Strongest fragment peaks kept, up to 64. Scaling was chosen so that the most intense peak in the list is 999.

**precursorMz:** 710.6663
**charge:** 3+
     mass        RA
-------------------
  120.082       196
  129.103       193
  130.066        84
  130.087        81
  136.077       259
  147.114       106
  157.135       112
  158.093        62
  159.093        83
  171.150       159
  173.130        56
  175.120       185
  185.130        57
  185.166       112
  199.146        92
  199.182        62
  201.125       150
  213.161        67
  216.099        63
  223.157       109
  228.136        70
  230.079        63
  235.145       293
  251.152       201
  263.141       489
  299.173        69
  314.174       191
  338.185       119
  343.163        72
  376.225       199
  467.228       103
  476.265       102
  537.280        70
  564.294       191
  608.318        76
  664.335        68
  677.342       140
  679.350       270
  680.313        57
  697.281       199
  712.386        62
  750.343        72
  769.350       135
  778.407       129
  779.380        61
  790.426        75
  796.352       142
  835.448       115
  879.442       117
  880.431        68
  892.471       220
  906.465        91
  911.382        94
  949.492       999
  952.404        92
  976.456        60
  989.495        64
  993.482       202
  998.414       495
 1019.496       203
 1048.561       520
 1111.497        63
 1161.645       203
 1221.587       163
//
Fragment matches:
y1 +R 175.120
y2 +Y 338.185
y3 +E 467.228
y5 +S[+27.9949]D 697.281
y6 +V 796.352
y7 +D 911.382
y8 +S 998.414
y9 +I 1111.497
b2 +HL 251.152
b4 +PQ 476.265
b6 +SN 677.342
b7 +L 790.426
b9 +ND 1019.496
y1-NH3 158.093
a2 223.157
internal LND 343.163
imm. Y 136.077
Sequence: HLPQSNLNDISDVS[+27.9949]DEYR (prob. 0.90)
Modifications: formylation on S14
Molecular formula: C89H136N26O35
Explained intensity: 27%
Measured neutral mass: 2128.977 Da
Residues whose order the peaks leave open: H1-L2, P3-Q4, S5-N6, N8-D9, S14-D15

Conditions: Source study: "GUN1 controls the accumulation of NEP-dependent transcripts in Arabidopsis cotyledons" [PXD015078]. The specimen is from Arabidopsis thaliana. enzyme=trypsin. Measured on Q Exactive.